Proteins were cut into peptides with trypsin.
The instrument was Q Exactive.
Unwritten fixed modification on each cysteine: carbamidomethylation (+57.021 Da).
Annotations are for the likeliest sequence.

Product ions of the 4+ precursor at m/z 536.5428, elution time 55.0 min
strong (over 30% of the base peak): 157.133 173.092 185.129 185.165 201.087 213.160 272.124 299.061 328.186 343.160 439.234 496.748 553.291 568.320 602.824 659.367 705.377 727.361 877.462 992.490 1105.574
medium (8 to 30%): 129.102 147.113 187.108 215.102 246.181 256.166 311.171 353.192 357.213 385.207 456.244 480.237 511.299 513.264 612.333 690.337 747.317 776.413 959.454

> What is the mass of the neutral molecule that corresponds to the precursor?
2142.142 Da, from (m/z − 1.00728) × 4.

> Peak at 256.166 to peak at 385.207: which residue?
The gap equals 129.041 and corresponds to glutamate (E), which has a residue mass of 129.043.

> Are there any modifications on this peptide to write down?
No, nothing to report.

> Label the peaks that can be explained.
y1 (147.113), y2 (246.181), y4 (511.299), y5 (568.320), y6 (705.377), y6²⁺ (353.192), y7 (776.413), y8 (877.462), y8²⁺ (439.234), y9 (992.490), y9²⁺ (496.748), y10 (1105.574), y10²⁺ (553.291), y11²⁺ (602.824), y12²⁺ (659.367), b2 (185.129), b3 (256.166), b4 (385.207), b5 (456.244), b6 (513.264), b7 (612.333), b8 (727.361), y1-H2O (129.102), y3-NH3 (357.213), a2 (157.133), int TA (173.092), int VL-CO (185.165), int VD-CO (187.108), int AE (201.087), int VL (213.160), int VD (215.102), int AEA (272.124), int DVL (328.186), int AGVD (343.160)

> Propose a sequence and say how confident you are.
  ALAEAGVDVLVIDTAHGHQVK (99%)

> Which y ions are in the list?
y1, y2, y4, y5, y6, y7, y8, y9, y10, y11 and y12.